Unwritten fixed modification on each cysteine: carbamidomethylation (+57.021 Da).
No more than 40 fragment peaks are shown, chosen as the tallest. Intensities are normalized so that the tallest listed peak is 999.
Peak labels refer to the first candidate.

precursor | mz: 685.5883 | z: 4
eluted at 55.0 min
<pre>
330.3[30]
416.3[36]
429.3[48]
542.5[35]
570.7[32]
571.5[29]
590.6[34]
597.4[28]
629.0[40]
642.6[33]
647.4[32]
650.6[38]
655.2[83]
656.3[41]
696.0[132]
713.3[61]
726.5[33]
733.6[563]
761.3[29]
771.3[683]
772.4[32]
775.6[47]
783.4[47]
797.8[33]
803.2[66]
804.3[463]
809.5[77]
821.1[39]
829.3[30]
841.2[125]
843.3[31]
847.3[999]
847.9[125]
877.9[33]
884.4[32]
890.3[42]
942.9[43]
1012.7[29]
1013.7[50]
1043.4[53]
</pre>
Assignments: 416.3 is y(4)+ | 775.6 is y(7)+ | 713.3 is y(12)++ | 821.1 is y(14)++ | 696.0 is y(18)+++ | 733.6 is y(19)+++ | 804.3 is y(21)+++ | 847.3 is y(22)+++ | 330.3 is b(3)+ | 429.3 is b(4)+ | 542.5 is b(5)+ | 726.5 is b(7)+ | 841.2 is y(22)-H2O+++
Putative peptide: AEEVILAEDETDVEQRHPFDGALR [secure]
Mods: none
Formula: C117H183N33O43
Mass error: +3.4 ppm
Intensity explained: 59%
Cleavages seen: 10 of 23

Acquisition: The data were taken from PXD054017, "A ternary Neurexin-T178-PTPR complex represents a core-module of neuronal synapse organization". Species listed for the study: Mus musculus and Rattus norvegicus. Protease used: trypsin. Fragmentation technique: CID. Fragments were measured at unit resolution, so match them within 0.5 m/z.